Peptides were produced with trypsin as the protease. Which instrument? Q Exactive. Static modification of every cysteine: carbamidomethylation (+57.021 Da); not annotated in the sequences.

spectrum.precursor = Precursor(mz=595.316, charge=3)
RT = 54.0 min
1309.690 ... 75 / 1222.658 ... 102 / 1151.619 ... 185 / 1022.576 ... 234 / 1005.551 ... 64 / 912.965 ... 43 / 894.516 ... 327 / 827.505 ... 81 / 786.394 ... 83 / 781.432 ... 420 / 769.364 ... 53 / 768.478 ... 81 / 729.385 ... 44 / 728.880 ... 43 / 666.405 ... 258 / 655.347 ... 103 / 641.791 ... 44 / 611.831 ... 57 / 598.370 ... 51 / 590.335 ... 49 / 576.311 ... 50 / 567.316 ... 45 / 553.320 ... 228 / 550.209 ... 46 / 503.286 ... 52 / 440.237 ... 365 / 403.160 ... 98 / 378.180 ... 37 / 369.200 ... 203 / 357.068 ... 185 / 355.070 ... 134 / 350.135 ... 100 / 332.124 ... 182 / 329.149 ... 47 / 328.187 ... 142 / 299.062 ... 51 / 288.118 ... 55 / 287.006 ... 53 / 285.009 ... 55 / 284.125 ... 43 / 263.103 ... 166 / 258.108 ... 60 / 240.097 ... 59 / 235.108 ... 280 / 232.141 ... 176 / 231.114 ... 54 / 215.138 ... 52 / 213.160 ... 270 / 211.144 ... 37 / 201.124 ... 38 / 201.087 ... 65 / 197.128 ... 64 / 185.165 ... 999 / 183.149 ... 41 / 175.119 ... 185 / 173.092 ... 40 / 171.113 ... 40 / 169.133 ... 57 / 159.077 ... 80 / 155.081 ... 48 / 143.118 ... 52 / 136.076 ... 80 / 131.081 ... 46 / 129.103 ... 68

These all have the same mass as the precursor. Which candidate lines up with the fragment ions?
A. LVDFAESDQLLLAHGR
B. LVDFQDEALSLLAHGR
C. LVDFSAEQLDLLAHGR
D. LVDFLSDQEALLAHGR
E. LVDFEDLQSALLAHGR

C, peptide LVDFSAEQLDLLAHGR. Counting the matched b and y ions gives 13 for A, 12 for B, 19 for C, 12 for D and 12 for E.

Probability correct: 99%
Labelled peaks: y(1) at 175.12, y(2) at 232.14, y(3) at 369.20, y(4) at 440.24, y(5) at 553.32, y(6) at 666.41, y(7) at 781.43, y(8) at 894.52, y(9) at 1022.58, y(10) at 1151.62, y(10)++ at 576.31, y(11) at 1222.66, y(11)++ at 611.83, y(12) at 1309.69, y(12)++ at 655.35, y(13)++ at 728.88, y(14)++ at 786.39, b(2) at 213.16, b(3) at 328.19, y(9)-NH3 at 1005.55, a(2) at 185.17, internal SA-CO at 131.08, internal SA at 159.08, internal AE-CO at 173.09, internal AE at 201.09, internal FS at 235.11, internal EQ-H2O at 240.10, internal EQ at 258.11, internal DF at 263.10, internal SAE at 288.12, internal DFS-H2O at 332.12, internal DFS at 350.14, y(13)++ iso1 at 729.39